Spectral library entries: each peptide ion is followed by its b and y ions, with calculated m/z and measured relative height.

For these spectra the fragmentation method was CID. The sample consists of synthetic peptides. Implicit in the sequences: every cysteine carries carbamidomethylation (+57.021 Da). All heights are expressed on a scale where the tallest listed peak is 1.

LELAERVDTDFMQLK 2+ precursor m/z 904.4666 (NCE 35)
[260.197] 0.037 [y_2]
[356.218] 0.062 [b_3]
[388.255] 0.012 [y_3]
[427.255] 0.025 [b_4]
[463.751] 0.025 [b_8^2]
[499.237] 0.025 [y_8^2]
[514.275] 0.012 [b_9^2]
[519.296] 0.062 [y_4]
[556.298] 0.025 [b_5]
[571.788] 0.062 [b_10^2]
[626.821] 0.062 [y_10^2]
[645.322] 0.136 [b_11^2]
[666.364] 0.593 [y_5]
[691.343] 0.025 [y_11^2]
[710.842] 0.173 [b_12^2]
[712.399] 0.148 [b_6]
[726.861] 0.074 [y_12^2]
[774.872] 0.086 [b_13^2]
[781.391] 0.123 [y_6]
[783.403] 0.506 [y_13^2]
[811.467] 0.198 [b_7]
[831.414] 0.173 [b_14^2]
[847.925] 0.123 [y_14^2]
[882.439] 0.778 [y_7]
[926.494] 0.420 [b_8]
[997.466] 0.062 [y_8]
[1027.542] 0.062 [b_9]
[1096.534] 0.062 [y_9]
[1142.569] 1.000 [b_10]
[1252.635] 0.086 [y_10]
[1289.637] 0.222 [b_11]
[1381.678] 0.012 [y_11]
[1420.678] 0.259 [b_12]
[1452.715] 0.037 [y_12]
[1548.736] 0.247 [b_13]
[1565.799] 0.012 [y_13]
[1661.820] 0.161 [b_14]

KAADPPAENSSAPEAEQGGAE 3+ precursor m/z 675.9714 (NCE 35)
[219.098] 0.020 [y_2]
[276.119] 0.020 [y_3]
[326.177] 0.010 [b_7^2]
[333.140] 0.040 [y_4]
[386.203] 0.080 [b_4]
[390.698] 0.040 [b_8^2]
[447.719] 0.050 [b_9^2]
[461.199] 0.060 [y_5]
[483.256] 0.020 [b_5]
[491.235] 0.110 [b_10^2]
[534.751] 0.090 [b_11^2]
[570.270] 0.640 [b_12^2]
[580.309] 0.010 [b_6]
[590.242] 0.080 [y_6]
[618.796] 0.040 [b_13^2]
[651.346] 0.070 [b_7]
[661.279] 0.070 [y_7]
[683.318] 0.020 [b_14^2]
[718.836] 0.090 [b_15^2]
[780.389] 0.050 [b_8]
[783.358] 0.150 [b_16^2]
[790.321] 0.020 [y_8]
[847.387] 0.230 [b_17^2]
[875.898] 0.160 [b_18^2]
[887.374] 0.570 [y_9]
[894.432] 0.020 [b_9]
[904.408] 0.280 [b_19^2]
[939.927] 1.000 [b_20^2]
[958.411] 0.080 [y_10]
[981.464] 0.010 [b_10]
[1045.443] 0.040 [y_11]
[1068.496] 0.010 [b_11]
[1132.475] 0.030 [y_12]
[1139.533] 0.060 [b_12]
[1246.518] 0.030 [y_13]

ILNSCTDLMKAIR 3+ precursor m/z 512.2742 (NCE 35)
[227.175] 0.070 [b_2]
[341.218] 0.010 [b_3]
[366.233] 0.010 [y_6^2]
[474.271] 0.040 [y_8^2]
[554.286] 0.030 [y_9^2]
[597.802] 0.110 [y_10^2]
[654.824] 1.000 [y_11^2]
[711.366] 0.140 [y_12^2]

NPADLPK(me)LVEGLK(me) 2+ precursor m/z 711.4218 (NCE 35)
[212.103] 0.040 [b_2]
[283.140] 0.040 [b_3]
[331.234] 0.290 [y_3]
[336.718] 0.030 [y_6^2]
[375.711] 0.010 [b_7^2]
[398.167] 0.250 [b_4]
[407.773] 0.040 [y_7^2]
[456.300] 0.130 [y_8^2]
[460.277] 0.050 [y_4]
[481.787] 0.010 [b_9^2]
[511.251] 0.130 [b_5]
[512.842] 0.640 [y_9^2]
[546.308] 0.040 [b_10^2]
[559.345] 0.080 [y_5]
[570.355] 0.170 [y_10^2]
[574.819] 0.030 [b_11^2]
[605.874] 0.250 [y_11^2]
[608.304] 0.060 [b_6]
[631.361] 0.030 [b_12^2]
[654.400] 0.820 [y_12^2]
[672.429] 0.120 [y_6]
[750.414] 0.010 [b_7]
[814.540] 0.050 [y_7]
[863.499] 0.040 [b_8]
[911.592] 1.000 [y_8]
[962.567] 0.050 [b_9]
[1024.677] 0.410 [y_9]
[1091.609] 0.290 [b_10]
[1139.703] 0.360 [y_10]
[1148.631] 0.040 [b_11]
[1210.741] 0.090 [y_11]
[1261.715] 0.090 [b_12]

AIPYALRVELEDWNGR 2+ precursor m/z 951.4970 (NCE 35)
[516.282] 0.030 [b_5]
[532.263] 0.700 [y_4]
[629.366] 0.030 [b_6]
[647.290] 0.150 [y_5]
[693.860] 0.020 [y_11^2]
[729.378] 0.020 [y_12^2]
[776.332] 0.050 [y_6]
[785.467] 0.060 [b_7]
[859.436] 0.120 [y_14^2]
[884.535] 0.030 [b_8]
[889.416] 0.200 [y_7]
[915.979] 0.010 [y_15^2]
[1013.578] 0.190 [b_9]
[1018.459] 0.090 [y_8]
[1117.527] 0.150 [y_9]
[1126.662] 0.040 [b_10]
[1255.704] 0.200 [b_11]
[1273.628] 0.040 [y_10]
[1370.731] 1.000 [b_12]
[1556.811] 0.020 [b_13]
[1670.854] 0.010 [b_14]
[1727.875] 0.030 [b_15]

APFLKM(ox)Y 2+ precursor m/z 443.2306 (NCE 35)
[169.097] 0.020 [b_2]
[182.081] 0.010 [y_1]
[316.166] 0.010 [b_3]
[329.117] 0.010 [y_2]
[359.186] 0.080 [y_5^2]
[407.712] 0.230 [y_6^2]
[429.250] 0.020 [b_4]
[457.212] 0.030 [y_3]
[557.345] 1.000 [b_5]
[570.296] 0.030 [y_4]
[704.380] 0.020 [b_6]
[717.364] 0.090 [y_5]

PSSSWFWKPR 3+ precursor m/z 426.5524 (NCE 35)
[175.119] 0.030 [y_1]
[185.092] 0.090 [b_2]
[200.637] 0.020 [y_3^2]
[272.124] 0.210 [b_3]
[293.677] 0.090 [y_4^2]
[359.156] 0.090 [b_4]
[367.211] 0.170 [y_5^2]
[400.267] 0.200 [y_3]
[460.250] 0.130 [y_6^2]
[503.743] 0.120 [b_8^2]
[545.235] 0.080 [b_5]
[547.283] 0.870 [y_8^2]
[552.269] 0.030 [b_9^2]
[586.346] 0.260 [y_4]
[590.799] 1.000 [y_9^2]
[692.304] 0.030 [b_6]
[733.414] 0.090 [y_5]

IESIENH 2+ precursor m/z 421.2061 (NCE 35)
[156.077] 0.020 [y_1]
[243.134] 0.570 [b_2]
[270.120] 0.020 [y_2]
[300.143] 0.020 [y_5^2]
[330.166] 0.050 [b_3]
[364.664] 0.060 [y_6^2]
[399.162] 0.140 [y_3]
[443.250] 0.010 [b_4]
[512.246] 0.060 [y_4]
[572.293] 0.020 [b_5]
[599.278] 1.000 [y_5]
[686.336] 0.010 [b_6]
[728.321] 0.050 [y_6]

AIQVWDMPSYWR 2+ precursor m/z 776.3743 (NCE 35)
[313.187] 0.220 [b_3]
[361.198] 0.110 [y_2]
[412.255] 0.190 [b_4]
[524.262] 0.040 [y_3]
[570.750] 0.030 [y_8^2]
[598.335] 0.260 [b_5]
[611.294] 0.050 [y_4]
[620.284] 0.010 [y_9^2]
[684.314] 0.480 [y_10^2]
[708.346] 1.000 [y_5]
[713.362] 0.210 [b_6]
[740.856] 0.020 [y_11^2]
[839.387] 0.350 [y_6]
[844.402] 0.560 [b_7]
[941.455] 0.030 [b_8]
[954.414] 0.600 [y_7]
[1028.487] 0.030 [b_9]
[1140.493] 0.680 [y_8]
[1191.550] 0.090 [b_10]
[1239.562] 0.260 [y_9]
[1367.620] 0.020 [y_10]
[1377.630] 0.060 [b_11]

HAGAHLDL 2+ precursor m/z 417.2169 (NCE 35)
[209.103] 0.110 [b_2]
[237.614] 0.130 [b_5^2]
[247.129] 0.090 [y_2]
[294.156] 0.180 [b_6^2]
[337.162] 0.020 [b_4]
[351.670] 1.000 [b_7^2]
[360.213] 0.340 [y_3]
[474.221] 0.240 [b_5]
[497.272] 0.010 [y_4]
[587.305] 0.100 [b_6]
[625.330] 0.090 [y_6]
[696.367] 0.050 [y_7]
[702.332] 0.010 [b_7]

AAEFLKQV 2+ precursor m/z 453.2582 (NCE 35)
[143.081] 0.194 [b_2]
[244.166] 0.031 [y_4^2]
[246.145] 0.286 [y_2]
[272.124] 0.245 [b_3]
[330.689] 0.020 [b_6^2]
[374.240] 0.735 [y_3]
[382.221] 0.265 [y_6^2]
[394.719] 0.827 [b_7^2]
[417.740] 0.051 [y_7^2]
[419.193] 0.235 [b_4]
[487.324] 0.408 [y_4]
[532.277] 0.602 [b_5]
[634.392] 0.612 [y_5]
[660.372] 0.521 [b_6]
[763.435] 0.459 [y_6]
[788.430] 1.000 [b_7]
[834.472] 0.020 [y_7]